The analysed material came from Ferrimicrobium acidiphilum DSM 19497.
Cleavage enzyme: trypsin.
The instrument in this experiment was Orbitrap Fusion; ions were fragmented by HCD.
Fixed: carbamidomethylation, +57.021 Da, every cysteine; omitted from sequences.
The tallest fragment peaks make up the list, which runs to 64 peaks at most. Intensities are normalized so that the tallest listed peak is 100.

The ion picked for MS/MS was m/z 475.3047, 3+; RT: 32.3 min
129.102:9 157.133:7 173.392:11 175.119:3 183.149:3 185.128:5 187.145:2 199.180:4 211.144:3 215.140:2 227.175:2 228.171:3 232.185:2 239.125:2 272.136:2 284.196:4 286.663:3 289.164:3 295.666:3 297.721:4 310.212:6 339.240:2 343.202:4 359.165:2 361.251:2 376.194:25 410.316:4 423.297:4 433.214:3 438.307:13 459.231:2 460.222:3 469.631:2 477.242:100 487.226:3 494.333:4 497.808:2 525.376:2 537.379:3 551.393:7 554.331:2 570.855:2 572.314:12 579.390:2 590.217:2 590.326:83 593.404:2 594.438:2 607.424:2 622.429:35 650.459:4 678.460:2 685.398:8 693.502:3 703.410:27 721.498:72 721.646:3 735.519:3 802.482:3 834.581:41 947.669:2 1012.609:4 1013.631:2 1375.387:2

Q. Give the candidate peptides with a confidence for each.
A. ALVKPIVILTSNR
ID confidence: firm, 99%

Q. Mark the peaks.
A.
- y(4)+, 477.242
- y(5)+, 590.326
- b(7)+, 721.498
- b(8)+, 834.581
- b(6)+, 622.429
- y(6)+, 703.410
- y(3)+, 376.194
- internal LVKP, 438.307
- y(5)-H2O+, 572.314
- y(6)-H2O+, 685.398
- a(2)+, 157.133
- internal PIV, 310.212
- b(2)+, 185.128
- y(9)+, 1012.609
- internal PIVI, 423.297
- internal IL-CO, 199.180
- b(3)+, 284.196
- y(6)-H2O++, 343.202
- internal VK, 228.171
- y(5)++, 295.666
- a(7)+, 693.502
- internal PI-CO, 183.149
- internal PI, 211.144
- y(1)+, 175.119
- y(5)-H2O++, 286.663
- y(7)+, 802.482
- y(2)+, 289.164
- internal LT-CO, 187.145
- y(2)-NH3+, 272.136
- y(9)-H2O++, 497.808
- parent-NH3+++, 469.631
- y(4)-H2O+, 459.231
- y(4)++, 239.125
- b(9)+, 947.669
- a(6)+, 594.438
- internal KPI, 339.240
- b(7)++, 361.251
- y(3)-NH3+, 359.165
- internal IL, 227.175
- y(10)++, 570.855
- internal LT, 215.140

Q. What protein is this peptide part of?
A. AAA domain (Dynein-like subfamily) (FEAC_06370, A0A0D8FW56), residues 155 to 167.

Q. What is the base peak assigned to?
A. m/z 477.242 is y(4)+: the last 4 residues (TSNR), charge 1+.

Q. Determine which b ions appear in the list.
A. b2, b3, b6, b7, b8 and b9.